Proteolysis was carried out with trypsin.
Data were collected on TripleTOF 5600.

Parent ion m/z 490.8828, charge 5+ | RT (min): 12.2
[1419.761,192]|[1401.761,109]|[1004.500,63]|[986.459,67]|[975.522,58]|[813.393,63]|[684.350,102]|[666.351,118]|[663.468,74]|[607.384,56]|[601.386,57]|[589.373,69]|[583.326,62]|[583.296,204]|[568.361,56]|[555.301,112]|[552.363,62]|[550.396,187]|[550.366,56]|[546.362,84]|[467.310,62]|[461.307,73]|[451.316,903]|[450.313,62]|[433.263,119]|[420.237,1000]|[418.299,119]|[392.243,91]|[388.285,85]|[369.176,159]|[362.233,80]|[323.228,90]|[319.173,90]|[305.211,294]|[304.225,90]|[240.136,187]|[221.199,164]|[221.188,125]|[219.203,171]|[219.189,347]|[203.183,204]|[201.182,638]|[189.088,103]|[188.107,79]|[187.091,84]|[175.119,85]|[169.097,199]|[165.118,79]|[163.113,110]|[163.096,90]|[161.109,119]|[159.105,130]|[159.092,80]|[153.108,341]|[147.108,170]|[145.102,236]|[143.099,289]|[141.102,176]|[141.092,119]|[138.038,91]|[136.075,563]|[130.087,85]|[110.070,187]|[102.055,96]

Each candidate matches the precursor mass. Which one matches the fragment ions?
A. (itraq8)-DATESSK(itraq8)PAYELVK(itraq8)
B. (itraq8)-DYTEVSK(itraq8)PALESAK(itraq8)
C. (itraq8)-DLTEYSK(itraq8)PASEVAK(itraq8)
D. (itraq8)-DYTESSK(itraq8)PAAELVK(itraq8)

D

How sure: almost certain
Ion assignments: {"E immonium": 102.055, "Y immonium": 136.075, "whole tag": 305.211, "PAAE internal": 369.176, "a1+": 392.243, "b1+": 420.237, "y1+": 451.316, "y2+": 550.396, "a2+": 555.301, "b2+": 583.296, "y3+": 663.468, "b3-H2O+": 666.351, "b3+": 684.350, "b4+": 813.393, "b7-H2O+": 1401.761, "b7+": 1419.761}